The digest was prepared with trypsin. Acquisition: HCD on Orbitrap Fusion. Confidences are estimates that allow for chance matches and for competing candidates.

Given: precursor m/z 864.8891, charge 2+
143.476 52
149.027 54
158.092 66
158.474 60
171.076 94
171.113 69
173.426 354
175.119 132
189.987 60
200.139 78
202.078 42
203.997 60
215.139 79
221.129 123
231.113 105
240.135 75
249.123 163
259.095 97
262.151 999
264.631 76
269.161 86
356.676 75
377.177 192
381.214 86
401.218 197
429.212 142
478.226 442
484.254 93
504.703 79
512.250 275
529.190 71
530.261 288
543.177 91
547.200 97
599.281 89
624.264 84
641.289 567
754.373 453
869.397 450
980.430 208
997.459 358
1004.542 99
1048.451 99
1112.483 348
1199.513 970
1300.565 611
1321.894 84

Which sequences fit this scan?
{"[-17.0265]-QGLFTSDQDLYTDSR": 0.99}

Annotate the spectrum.
m/z 158.092: y1-NH3
m/z 171.113: GL internal
m/z 175.119: y1
m/z 221.129: FT-CO internal
m/z 231.113: FT-H2O internal
m/z 249.123: FT internal
m/z 262.151: y2
m/z 377.177: y3
m/z 401.218: a4
m/z 429.212: b4
m/z 478.226: y4
m/z 512.250: b5-H2O
m/z 530.261: b5
m/z 599.281: b6-H2O
m/z 624.264: y5-NH3
m/z 641.289: y5
m/z 754.373: y6
m/z 869.397: y7
m/z 980.430: y8-NH3
m/z 997.459: y8
m/z 1112.483: y9
m/z 1199.513: y10
m/z 1300.565: y11

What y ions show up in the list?
y1, y2, y3, y4, y5, y6, y7, y8, y9, y10 and y11.